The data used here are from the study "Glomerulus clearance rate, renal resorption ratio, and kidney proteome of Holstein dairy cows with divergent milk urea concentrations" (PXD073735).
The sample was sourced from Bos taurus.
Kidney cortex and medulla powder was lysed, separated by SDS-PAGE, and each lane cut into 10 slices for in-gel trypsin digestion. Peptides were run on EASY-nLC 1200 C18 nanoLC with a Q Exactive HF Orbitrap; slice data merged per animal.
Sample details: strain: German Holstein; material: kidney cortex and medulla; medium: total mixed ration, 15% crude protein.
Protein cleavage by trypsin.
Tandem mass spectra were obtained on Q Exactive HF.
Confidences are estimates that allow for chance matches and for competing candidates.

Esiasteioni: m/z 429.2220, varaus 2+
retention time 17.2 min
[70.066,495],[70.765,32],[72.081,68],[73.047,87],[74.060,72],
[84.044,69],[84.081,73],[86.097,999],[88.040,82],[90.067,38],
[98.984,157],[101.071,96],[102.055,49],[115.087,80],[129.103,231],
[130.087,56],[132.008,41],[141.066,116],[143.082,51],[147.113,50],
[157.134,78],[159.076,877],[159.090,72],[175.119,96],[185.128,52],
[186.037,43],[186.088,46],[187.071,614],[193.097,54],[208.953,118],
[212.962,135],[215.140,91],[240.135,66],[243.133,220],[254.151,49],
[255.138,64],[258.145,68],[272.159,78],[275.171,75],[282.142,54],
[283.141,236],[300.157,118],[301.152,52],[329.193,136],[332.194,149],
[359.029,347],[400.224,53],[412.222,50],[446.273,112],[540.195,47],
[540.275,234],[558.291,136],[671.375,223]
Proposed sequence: DALEPGQK - confident
Modified residues: none; Chemical formula: C36H60N10O14; Share of listed intensity explained: 72%; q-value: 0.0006; From protein: Adenine phosphoribosyltransferase (APRT, Q56JW4); Residues: 115-122; Order taken from the database: D1-A2, E4-P5
Peak annotations: {"70.066": "imm. P", "84.044": "imm. E-H2O", "84.081": "imm. K-NH3", "86.097": "imm. L/I", "88.040": "a1", "101.071": "imm. Q", "102.055": "imm. E", "129.103": "y1-H2O", "130.087": "y1-NH3", "147.113": "y1", "157.134": "AL-CO internal", "159.076": "a2", "185.128": "AL internal", "186.088": "GQ internal", "187.071": "b2", "215.140": "LE-CO internal", "243.133": "LE internal", "258.145": "y2-NH3", "272.159": "a3", "275.171": "y2", "282.142": "b3-H2O", "283.141": "PGQ internal", "300.157": "b3", "332.194": "y3", "412.222": "y4-NH3", "540.275": "y5-H2O", "558.291": "y5", "671.375": "y6"}